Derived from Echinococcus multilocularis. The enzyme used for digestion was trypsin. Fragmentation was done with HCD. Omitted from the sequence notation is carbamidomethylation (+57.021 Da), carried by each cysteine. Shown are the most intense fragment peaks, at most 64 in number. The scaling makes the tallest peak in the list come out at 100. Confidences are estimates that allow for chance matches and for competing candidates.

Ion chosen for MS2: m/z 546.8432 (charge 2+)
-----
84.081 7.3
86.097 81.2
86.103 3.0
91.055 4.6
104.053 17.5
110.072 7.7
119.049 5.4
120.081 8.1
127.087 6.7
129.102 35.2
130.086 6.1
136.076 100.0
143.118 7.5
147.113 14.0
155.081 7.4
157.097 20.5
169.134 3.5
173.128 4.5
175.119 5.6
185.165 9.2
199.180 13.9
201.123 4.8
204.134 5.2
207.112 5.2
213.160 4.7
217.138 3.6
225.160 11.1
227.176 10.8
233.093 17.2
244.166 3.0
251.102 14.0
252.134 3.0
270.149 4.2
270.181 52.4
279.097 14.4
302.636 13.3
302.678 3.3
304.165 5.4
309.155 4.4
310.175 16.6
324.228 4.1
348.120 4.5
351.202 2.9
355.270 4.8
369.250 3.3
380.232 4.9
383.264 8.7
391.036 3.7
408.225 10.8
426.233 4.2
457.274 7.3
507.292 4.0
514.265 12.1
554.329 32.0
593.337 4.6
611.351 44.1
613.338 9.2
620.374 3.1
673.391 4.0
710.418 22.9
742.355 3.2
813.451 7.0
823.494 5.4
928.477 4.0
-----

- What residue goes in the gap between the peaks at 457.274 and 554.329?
  The match is proline (P): gap 97.055, residue mass 97.053.

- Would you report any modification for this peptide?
  No.

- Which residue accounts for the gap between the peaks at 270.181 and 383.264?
  Gap of 113.083 observed, consistent with residue mass 113.084 for leucine or isoleucine (L/I).

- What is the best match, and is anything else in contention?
  GVLLVGPPGVGK 99%

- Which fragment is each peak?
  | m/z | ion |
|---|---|
| 84.081 | imm. K-NH3 |
| 86.097 | imm. L/I |
| 127.087 | GP-CO internal |
| 129.102 | a2 |
| 130.086 | y1-NH3 |
| 147.113 | y1 |
| 155.081 | GP internal |
| 157.097 | b2 |
| 185.165 | VL-CO internal |
| 199.180 | LL-CO internal |
| 204.134 | y2 |
| 213.160 | VL internal |
| 227.176 | LL internal |
| 252.134 | GPP internal |
| 270.181 | b3 |
| 309.155 | GPPG internal |
| 351.202 | VGPP internal |
| 355.270 | a4 |
| 383.264 | b4 |
| 408.225 | PPGVG internal |
| 457.274 | y5 |
| 554.329 | y6 |
| 611.351 | y7 |
| 710.418 | y8 |
Another precursor seems to contribute: YDSLVGFYK, charge 2, m/z 546.27; its peaks: b2 279.097, y2 310.175, y4 514.265, y5 613.338, y7 813.451, y8 928.477